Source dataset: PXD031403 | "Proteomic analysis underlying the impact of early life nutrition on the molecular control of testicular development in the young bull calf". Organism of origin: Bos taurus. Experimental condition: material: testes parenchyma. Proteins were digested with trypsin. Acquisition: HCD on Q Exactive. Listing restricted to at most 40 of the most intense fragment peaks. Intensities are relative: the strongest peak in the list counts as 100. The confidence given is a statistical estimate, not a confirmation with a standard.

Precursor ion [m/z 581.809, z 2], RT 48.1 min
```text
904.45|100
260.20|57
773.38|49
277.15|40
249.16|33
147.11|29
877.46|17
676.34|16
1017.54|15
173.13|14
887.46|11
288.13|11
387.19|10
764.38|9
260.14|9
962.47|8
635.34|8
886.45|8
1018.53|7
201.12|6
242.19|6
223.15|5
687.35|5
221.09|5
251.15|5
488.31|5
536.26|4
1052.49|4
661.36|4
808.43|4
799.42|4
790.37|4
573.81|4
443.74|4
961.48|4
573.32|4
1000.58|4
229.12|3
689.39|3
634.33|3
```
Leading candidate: YLIPNAGDATK [90%]
Formula: C52H83N13O17 | Intensity explained: 32% | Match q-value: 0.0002 | Protein: TBC1 domain family member 23 (TBC1D23, A0AAA9SG84) | Protein's organism: Bos taurus | Measured neutral mass: 1161.603 Da
Assigned peaks: y1 = 147.11 | a2 = 249.16 | b2 = 277.15 | y8 2+ = 387.19 | y9 2+ = 443.74 | y8 = 773.38 | y9 = 886.45